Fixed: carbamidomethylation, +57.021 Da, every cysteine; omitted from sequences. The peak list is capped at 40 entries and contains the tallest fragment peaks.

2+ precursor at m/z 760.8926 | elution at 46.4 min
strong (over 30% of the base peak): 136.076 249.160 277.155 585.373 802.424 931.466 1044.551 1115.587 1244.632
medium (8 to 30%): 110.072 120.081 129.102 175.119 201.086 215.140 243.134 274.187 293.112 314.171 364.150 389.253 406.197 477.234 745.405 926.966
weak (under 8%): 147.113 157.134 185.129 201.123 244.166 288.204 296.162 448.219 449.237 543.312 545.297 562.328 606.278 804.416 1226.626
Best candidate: LYEALEGCPVTIR
P(correct): 0.99
Could also be: nothing close
Modifications: only the fixed ones; Precursor error: +0.1 ppm; Intensity explained: 88%; Bond coverage: 10 of 12; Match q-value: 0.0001; Precursor neutral mass: 1519.771 Da; Stretches of unproven order: L1-Y2, P9-V10
Annotation:
y(1) 175.119
y(2) 288.204
y(3) 389.253
y(5) 585.373
y(6) 745.405
y(7) 802.424
y(8) 931.466
y(9) 1044.551
y(10) 1115.587
y(11) 1244.632
b(2) 277.155
b(3) 406.197
b(4) 477.234
y(11)-H2O 1226.626
a(2) 249.160
a(4) 449.237
internal AL-CO 157.134
internal AL 185.129
internal EA 201.086
internal VT 201.123
internal TI 215.140
internal LE 243.134
internal YE 293.112
internal EAL-H2O 296.162
internal EAL 314.171
internal YEA 364.150
imm. Y 136.076

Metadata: Digestion: trypsin.